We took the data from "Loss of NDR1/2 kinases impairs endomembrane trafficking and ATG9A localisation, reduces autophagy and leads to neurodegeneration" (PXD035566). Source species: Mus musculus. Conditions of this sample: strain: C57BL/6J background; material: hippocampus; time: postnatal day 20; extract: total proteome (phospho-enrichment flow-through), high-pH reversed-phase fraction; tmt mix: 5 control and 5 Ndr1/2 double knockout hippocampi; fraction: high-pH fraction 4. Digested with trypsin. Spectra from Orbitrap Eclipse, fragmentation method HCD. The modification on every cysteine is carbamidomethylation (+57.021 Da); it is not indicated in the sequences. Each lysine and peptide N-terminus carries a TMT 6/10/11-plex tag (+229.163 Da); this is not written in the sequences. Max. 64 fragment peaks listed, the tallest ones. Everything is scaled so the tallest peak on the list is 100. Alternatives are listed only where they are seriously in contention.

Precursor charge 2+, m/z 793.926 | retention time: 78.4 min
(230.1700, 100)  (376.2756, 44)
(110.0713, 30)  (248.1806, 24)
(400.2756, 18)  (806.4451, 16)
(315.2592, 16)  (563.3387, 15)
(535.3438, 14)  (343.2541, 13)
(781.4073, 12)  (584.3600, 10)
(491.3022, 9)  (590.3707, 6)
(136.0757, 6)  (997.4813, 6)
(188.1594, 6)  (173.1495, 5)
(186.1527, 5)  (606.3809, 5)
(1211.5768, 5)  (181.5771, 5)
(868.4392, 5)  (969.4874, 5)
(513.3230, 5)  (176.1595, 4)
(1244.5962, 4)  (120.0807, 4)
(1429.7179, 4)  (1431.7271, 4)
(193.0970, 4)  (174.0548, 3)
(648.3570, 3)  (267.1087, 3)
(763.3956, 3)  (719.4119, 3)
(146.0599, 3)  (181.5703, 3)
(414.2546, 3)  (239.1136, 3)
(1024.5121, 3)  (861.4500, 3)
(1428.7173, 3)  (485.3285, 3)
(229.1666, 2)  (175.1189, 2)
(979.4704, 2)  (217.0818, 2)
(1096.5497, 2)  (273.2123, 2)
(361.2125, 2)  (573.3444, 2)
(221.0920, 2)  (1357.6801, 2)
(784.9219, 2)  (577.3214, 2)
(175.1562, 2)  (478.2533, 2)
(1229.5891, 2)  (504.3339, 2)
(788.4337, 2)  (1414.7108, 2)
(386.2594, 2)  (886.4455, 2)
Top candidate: IGYW[+31.9898]SEVDK [0.90]
Modifications: dioxidation on W4
Molecular formula: C67[13C]8H113N13[15N]2O22
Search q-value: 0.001
Protein match: Glutamate receptor 2 (Gria2, P23819)
Neutral mass: 1585.837 Da
Order not fixed by the main ion series: none
Fragment matches: y1 376.2756, y2 491.3022, y3 590.3707, y4 719.4119, y5 806.4451, y6 1024.5121, y8 1244.5962, b1 343.2541, b2 400.2756, b3 563.3387, b4 781.4073, b5 868.4392, b6 997.4813, b7 1096.5497, b8 1211.5768, y3-NH3 573.3444, y5-H2O 788.4337, b4-H2O 763.3956, b6-H2O 979.4704, a1 315.2592, a3 535.3438, a6 969.4874, parent-H2O^2 784.9219, internal GY-CO 193.0970, internal SE 217.0818, internal GY 221.0920, imm(Y) 136.0757, intact tag 230.1700